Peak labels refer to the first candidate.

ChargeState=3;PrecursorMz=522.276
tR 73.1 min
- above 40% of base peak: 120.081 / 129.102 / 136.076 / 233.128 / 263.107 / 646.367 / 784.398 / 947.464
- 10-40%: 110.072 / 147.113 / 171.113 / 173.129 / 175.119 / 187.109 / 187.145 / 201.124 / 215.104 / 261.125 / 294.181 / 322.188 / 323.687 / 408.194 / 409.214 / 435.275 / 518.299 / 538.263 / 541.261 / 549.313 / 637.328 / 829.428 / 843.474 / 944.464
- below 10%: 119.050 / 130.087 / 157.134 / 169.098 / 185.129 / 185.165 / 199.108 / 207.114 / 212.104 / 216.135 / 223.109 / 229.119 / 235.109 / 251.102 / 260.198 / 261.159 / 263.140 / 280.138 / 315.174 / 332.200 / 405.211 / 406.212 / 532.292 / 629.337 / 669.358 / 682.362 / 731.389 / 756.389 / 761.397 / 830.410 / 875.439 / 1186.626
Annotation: Imm-F = 120.081, Imm-Y = 136.076, y1 = 175.119, a2 = 223.109, b2 = 251.102, y5-17(2+) = 315.174, y2 = 322.188, y5(2+) = 323.687, y3 = 435.275, y4-17 = 532.292, internal-PTLND = 541.261, y4 = 549.313, y5-17 = 629.337, y5 = 646.367, y6 = 761.397, y7 = 875.439, y10 = 1186.626
Best hit: YSKPTLNDPNLFR, 99%
Modifications: none
Molecular formula: C71H109N19O21
Calculated monoisotopic mass: 1563.8045 Da
Matched intensity: 35%
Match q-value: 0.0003
Observed mass: 1563.806 Da
Stretches of unproven order: Y1-S2, P4-L6

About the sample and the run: Cleavage enzyme: trypsin. Frag. method: HCD.